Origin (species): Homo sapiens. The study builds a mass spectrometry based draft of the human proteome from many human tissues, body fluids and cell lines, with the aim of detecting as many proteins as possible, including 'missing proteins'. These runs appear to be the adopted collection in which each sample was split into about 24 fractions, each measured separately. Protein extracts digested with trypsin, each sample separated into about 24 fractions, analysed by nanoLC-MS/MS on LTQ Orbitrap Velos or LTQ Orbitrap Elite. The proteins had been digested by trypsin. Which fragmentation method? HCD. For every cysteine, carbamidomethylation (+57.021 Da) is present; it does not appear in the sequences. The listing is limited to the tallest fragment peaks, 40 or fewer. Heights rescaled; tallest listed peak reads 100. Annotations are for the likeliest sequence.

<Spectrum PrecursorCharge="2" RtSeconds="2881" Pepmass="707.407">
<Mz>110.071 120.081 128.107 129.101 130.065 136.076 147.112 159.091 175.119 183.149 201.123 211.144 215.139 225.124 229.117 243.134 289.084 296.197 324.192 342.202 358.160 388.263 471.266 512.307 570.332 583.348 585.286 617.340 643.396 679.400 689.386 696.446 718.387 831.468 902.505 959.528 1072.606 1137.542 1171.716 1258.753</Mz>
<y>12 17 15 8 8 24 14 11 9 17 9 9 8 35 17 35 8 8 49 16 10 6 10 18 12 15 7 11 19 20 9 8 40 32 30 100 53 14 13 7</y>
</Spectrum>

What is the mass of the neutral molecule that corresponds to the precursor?
1412.799 Da, i.e. (m/z − 1.00728) × 2.

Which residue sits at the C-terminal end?
R, arginine.

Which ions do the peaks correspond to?
175.119: y1 +R | 617.340: y5 | 718.387: y6 +T | 831.468: y7 +I | 902.505: y8 +A | 959.528: y9 +G | 1072.606: y10 +L | 243.134: b2 +(+42.01)-LS | 342.202: b3 +V | 512.307: b5 +LG | 583.348: b6 +A | 471.266: y9-H2O 2+ | 225.124: b2-H2O | 324.192: b3-H2O | 128.107: a1 | 215.139: a2

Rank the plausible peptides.
  (+42.01)-LSVLGAITSVQQR	0.99

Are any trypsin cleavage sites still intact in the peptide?
Zero.

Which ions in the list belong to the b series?
b2, b3, b5 and b6.